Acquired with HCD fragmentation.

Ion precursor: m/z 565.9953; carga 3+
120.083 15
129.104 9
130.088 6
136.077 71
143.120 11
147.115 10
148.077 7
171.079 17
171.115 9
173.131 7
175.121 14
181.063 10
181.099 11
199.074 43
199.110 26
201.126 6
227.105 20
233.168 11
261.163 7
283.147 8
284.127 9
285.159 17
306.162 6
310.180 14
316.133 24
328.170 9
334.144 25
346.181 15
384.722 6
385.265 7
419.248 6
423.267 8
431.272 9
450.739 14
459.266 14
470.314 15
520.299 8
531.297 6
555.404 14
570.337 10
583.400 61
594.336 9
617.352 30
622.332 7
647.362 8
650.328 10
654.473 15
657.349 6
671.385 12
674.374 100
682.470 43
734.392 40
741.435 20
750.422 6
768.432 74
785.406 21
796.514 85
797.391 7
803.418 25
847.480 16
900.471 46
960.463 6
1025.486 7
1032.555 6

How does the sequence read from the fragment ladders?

Neutral mass 1694.964 Da (precursor m/z 565.9953, 3+).

From a start of water plus a proton (19.018), the y ions read from the C-terminal end:
y1 175.121: +156.103 = R
y2 306.162: +131.041 = M
y3 419.248: +113.086 = L/I
y4 520.299: +101.051 = T
y5 617.352: +97.053 = P
y6 674.374: +57.022 = G
y7 803.418: +129.044 = E
y8 900.471: +97.053 = P
Interval from the last y ion to the full peptide (MH+): 795.50 = a gap, not read here

b series, read from the N-terminus, beginning at a proton (1.007):
b ion 470.314: +469.307 = a gap, not read here
b ion 583.400: +113.086 = L/I
b ion 682.470: +99.070 = V
b ion 796.514: +114.044 = N

That gives [469.307]LVNPEGPTLMR; these steps do not settle the rest. Each L may be isoleucine.

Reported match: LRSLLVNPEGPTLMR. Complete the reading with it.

Gap 469.307 -> LRSL (469.301)
The whole peptide comes to 1694.950 Da, against 1694.964 measured.

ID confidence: 0.99
Fragment assignments:
y_1: 175.121
y_2: 306.162
y_3: 419.248
y_4: 520.299
y_5: 617.352
y_6: 674.374
y_7: 803.418
y_8: 900.471
y_8²⁺: 450.739
b_4: 470.314
b_5: 583.400
b_6: 682.470
b_7: 796.514
y_6-NH3: 657.349
y_7-H2O: 785.406
a_5: 555.404
a_6: 654.473
internal PEG: 284.127
internal TLM: 346.181